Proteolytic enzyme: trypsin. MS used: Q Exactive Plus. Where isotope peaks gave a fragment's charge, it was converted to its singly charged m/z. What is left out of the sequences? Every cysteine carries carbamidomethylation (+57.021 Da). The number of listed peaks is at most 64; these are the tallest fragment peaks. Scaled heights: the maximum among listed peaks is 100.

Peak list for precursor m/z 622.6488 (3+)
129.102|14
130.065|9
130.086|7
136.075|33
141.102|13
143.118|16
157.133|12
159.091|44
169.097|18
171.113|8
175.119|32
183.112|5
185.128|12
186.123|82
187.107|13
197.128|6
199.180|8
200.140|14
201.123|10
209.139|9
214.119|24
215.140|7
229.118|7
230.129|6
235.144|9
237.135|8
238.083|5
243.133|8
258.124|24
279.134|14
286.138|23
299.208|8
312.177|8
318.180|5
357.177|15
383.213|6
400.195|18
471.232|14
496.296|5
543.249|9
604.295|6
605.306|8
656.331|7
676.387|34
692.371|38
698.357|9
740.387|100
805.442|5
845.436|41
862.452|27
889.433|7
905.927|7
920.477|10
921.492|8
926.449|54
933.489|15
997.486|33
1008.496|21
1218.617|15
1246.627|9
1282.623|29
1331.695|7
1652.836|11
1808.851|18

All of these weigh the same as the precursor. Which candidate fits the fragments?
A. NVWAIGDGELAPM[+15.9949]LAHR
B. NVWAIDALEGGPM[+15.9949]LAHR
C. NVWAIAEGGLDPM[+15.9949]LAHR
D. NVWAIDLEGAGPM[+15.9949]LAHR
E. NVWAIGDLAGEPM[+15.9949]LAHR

NVWAIGDLAGEPM[+15.9949]LAHR, labeled E. How many b and y ions match? 11 for A, 11 for B, 11 for C, 11 for D and 13 for E.

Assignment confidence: secure, 99%
Labelled peaks: y1 = 175.119, y2 = 312.177, y3 = 383.213, y4 = 496.296, y6 = 740.387, y8 = 926.449, y9 = 997.486, y12 = 1282.623, y13++ = 698.357, y15 = 1652.836, b2 = 214.119, b3 = 400.195, b4 = 471.232, y6-CH4SO = 676.387, y8-CH4SO = 862.452, y9-CH4SO = 933.489, y11-H2O++ = 604.295, y12-CH4SO = 1218.617, a2 = 186.123, int. IG-CO = 143.118, int. AI-CO = 157.133, int. IG = 171.113, int. AI = 185.128, int. DL-CO = 201.123, int. DL = 229.118, int. WA-CO = 230.129, int. WA = 258.124, int. IGD = 286.138, int. AIGD = 357.177, immonium W = 159.091